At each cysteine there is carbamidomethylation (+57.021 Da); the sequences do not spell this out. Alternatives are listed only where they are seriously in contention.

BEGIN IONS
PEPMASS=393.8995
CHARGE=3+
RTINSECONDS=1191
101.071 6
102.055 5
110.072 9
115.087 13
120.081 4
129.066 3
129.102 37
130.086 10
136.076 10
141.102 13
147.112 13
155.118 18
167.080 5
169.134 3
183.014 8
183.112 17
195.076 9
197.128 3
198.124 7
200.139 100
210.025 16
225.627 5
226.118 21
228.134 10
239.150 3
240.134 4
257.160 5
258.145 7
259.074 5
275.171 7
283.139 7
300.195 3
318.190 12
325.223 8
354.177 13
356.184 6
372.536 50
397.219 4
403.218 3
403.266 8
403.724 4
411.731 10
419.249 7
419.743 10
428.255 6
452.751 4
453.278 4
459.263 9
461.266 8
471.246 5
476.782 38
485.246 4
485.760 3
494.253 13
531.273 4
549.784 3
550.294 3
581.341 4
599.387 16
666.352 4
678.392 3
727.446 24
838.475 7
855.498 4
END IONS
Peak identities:
- y1 +K, 147.112
- y2 +Q, 275.171
- y3 +K, 403.266
- y5 +PV, 599.387
- y5++, 300.195
- y7 +GA, 727.446
- y8 +Q, 855.498
- y8++, 428.255
- y9++ +P, 476.782
- y9+++, 318.190
- b2 +NI, 228.134
- y1-H2O, 129.102
- y1-NH3, 130.086
- y2-H2O, 257.160
- y2-NH3, 258.145
- y8-NH3, 838.475
- y8-NH3++, 419.743
- a2, 200.139
- GAP internal, 226.118
- PQG internal, 283.139
- PVK internal, 325.223
- PQGA internal, 354.177
- PVKQ internal, 453.278
- PQGAPV internal, 550.294
- imm Q, 101.071
Candidate sequences: {"NIPQGAPVKQK": "almost certain, 99%"}
PTMs: none
Elemental formula: C52H90N16O15
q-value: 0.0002
Species: Homo sapiens

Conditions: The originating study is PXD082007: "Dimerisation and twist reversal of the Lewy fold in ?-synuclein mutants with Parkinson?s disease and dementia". Organism: Homo sapiens. Sample conditions: material: brain; extract: sarkosyl-insoluble fraction; method: label-free LC-MS/MS, Q Exactive Plus. Peptides were generated by digestion with trypsin. How were the ions fragmented? By HCD.